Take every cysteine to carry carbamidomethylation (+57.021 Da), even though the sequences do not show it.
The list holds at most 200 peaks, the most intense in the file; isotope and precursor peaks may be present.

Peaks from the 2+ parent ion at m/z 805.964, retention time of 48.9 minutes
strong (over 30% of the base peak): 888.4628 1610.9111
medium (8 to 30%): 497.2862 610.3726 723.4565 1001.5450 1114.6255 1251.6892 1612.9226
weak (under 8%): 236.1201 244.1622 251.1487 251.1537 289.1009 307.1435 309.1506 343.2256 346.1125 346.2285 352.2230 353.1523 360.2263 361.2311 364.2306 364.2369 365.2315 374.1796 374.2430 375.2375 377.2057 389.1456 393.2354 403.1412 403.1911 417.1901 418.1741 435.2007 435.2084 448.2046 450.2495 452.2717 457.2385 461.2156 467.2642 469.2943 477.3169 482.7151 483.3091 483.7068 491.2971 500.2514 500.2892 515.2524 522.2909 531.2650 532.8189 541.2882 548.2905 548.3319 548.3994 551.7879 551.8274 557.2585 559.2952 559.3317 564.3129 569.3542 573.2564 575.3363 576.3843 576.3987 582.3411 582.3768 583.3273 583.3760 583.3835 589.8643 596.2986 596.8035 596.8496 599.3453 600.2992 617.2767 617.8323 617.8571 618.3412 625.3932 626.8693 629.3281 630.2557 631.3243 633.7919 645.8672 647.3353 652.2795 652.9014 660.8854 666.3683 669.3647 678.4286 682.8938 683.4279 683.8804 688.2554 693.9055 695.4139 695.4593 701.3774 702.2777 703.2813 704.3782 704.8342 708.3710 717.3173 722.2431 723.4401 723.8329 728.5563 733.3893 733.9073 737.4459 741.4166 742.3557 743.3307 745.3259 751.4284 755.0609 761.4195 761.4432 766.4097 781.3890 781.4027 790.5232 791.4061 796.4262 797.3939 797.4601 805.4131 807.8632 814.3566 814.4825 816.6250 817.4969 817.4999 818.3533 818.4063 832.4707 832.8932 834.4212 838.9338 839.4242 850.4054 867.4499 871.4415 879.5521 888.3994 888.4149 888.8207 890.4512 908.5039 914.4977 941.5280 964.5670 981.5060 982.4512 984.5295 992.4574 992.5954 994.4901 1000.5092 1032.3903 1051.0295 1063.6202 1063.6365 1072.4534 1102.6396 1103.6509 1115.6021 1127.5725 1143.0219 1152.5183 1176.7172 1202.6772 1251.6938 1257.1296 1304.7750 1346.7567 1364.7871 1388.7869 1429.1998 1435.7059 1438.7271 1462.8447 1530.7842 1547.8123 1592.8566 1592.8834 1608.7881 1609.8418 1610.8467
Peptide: FVLHLLPSGVLQCK
How sure: 99%
Modified residues: only the fixed ones
Chemical formula: C75H123N19O18S
Calculated monoisotopic mass: 1609.9014 Da
Share of listed intensity explained: 66%
Cleavages seen: 11 of 13
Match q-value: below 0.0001
From protein: Adenylosuccinate synthetase (purA, A0A3M7L9B8)
Protein's organism: Chryseobacterium nematophagum
Residues whose order the peaks leave open: F1-V2, C13-K14
Peak annotations:
- 251.1487: int LH
- 307.1435: y_2
- 360.2263: b_3
- 364.2369: int LHL
- 417.1901: y_3-H2O
- 418.1741: y_3-NH3
- 435.2007: y_3
- 469.2943: a_4
- 477.3169: int LHLL
- 497.2862: b_4
- 531.2650: y_4-NH3
- 548.2905: y_4
- 582.3768: a_5
- 583.3760: a_5+i
- 583.3835: a_5+i
- 610.3726: b_5
- 617.8323: y_11-NH3²⁺
- 652.9014: b_12²⁺
- 682.8938: y_12²⁺
- 695.4593: a_6
- 704.3782: y_6
- 723.4565: b_6
- 791.4061: y_7
- 797.4601: precursor-NH3²⁺
- 871.4415: y_8-NH3
- 888.4628: y_8
- 964.5670: b_9
- 984.5295: y_9-NH3
- 1001.5450: y_9
- 1063.6365: b_10
- 1114.6255: y_10
- 1176.7172: b_11
- 1251.6892: y_11
- 1304.7750: b_12
- 1346.7567: y_12-H2O
- 1364.7871: y_12
- 1610.9111: precursor

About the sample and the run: Organism: Chryseobacterium nematophagum. The sample: material: culture supernatant (secreted proteins); time: overnight culture; extract: TCA precipitation. The protease here was trypsin. The experiment used timsTOF HT as its mass spectrometer.